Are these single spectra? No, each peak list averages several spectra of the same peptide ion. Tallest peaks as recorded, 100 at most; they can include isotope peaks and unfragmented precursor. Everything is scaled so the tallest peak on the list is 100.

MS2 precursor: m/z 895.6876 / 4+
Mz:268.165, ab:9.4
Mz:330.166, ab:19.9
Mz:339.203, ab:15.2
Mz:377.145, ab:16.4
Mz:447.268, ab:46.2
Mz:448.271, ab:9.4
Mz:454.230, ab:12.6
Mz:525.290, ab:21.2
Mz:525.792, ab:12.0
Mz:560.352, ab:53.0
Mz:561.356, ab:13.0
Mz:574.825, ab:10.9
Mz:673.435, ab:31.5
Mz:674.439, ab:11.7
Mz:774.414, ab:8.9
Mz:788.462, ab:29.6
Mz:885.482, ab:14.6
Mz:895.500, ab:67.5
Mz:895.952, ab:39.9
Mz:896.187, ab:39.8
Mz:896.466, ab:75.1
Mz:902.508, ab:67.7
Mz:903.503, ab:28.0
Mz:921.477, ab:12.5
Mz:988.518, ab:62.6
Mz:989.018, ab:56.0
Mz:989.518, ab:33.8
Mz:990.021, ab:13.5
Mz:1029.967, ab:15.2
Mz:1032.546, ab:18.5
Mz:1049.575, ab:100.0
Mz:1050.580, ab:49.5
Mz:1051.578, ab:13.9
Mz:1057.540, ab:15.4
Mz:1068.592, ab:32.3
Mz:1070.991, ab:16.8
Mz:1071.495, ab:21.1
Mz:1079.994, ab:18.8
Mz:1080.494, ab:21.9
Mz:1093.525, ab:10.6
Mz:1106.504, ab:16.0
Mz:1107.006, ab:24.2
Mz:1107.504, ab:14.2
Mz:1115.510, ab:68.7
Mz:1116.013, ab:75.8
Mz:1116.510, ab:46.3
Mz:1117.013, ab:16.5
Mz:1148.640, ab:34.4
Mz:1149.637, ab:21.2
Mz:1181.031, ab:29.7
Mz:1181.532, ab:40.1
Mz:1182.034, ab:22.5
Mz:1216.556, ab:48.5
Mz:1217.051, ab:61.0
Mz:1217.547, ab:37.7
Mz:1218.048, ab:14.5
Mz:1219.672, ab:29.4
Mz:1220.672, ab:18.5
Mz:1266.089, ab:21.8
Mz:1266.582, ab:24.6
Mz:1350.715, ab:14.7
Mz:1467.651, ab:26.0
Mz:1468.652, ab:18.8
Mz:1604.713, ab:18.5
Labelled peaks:
447.27 → y4
560.35 → y5 +L
673.44 → y6 +I
788.46 → y7 +D
902.51 → y8 +N
1049.58 → y9 +F
525.29 → y9²⁺
1148.64 → y10 +V
574.83 → y10²⁺
1219.67 → y11 +A
1350.72 → y12 +M
988.52 → y19²⁺
330.17 → b3 +SLE
1467.65 → b14
1604.71 → b15 +H
1079.99 → b21²⁺
1115.51 → b22²⁺ +A
1181.03 → b23²⁺ +M
1216.56 → b24²⁺ +A
1266.09 → b25²⁺ +V
885.48 → y8-NH3
1032.55 → y9-NH3
1070.99 → b21-H2O²⁺
1106.50 → b22-H2O²⁺
1107.01 → b22-NH3²⁺
268.17 → int PGL
339.20 → int PGLA
377.15 → int FND
454.23 → int PGLAD
448.27 → y4 iso1
525.79 → y9²⁺ iso1
561.36 → y5 iso1
674.44 → y6 iso1
903.50 → y8 iso1
989.02 → y19²⁺ iso1
989.52 → y19²⁺ iso2
990.02 → y19²⁺ iso3
1050.58 → y9 iso1
1051.58 → y9 iso2
1071.50 → b21-H2O²⁺ iso1
1080.49 → b21²⁺ iso1
1107.50 → b22-NH3²⁺ iso1
1116.01 → b22²⁺ iso1
1116.51 → b22²⁺ iso2
1117.01 → b22²⁺ iso3
1149.64 → y10 iso1
1181.53 → b23²⁺ iso1
1182.03 → b23²⁺ iso2
1217.05 → b24²⁺ iso1
1217.55 → b24²⁺ iso2
1218.05 → b24²⁺ iso3
1220.67 → y11 iso1
1266.58 → b25²⁺ iso1
1468.65 → b14 iso1
Interpretation: SLEANN[Deamidated]GHDGTWIAHPGLADTAMAVFNDILGSRK
Certainty: 0.75
Also possible: SLEAN[Deamidated]NGHDGTWIAHPGLADTAMAVFNDILGSRK [0.15]
Protein: Malate synthase A (aceB, P08997)
Position in protein: 354-387

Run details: Organism(s): Escherichia coli. Precursor fragmentation: HCD.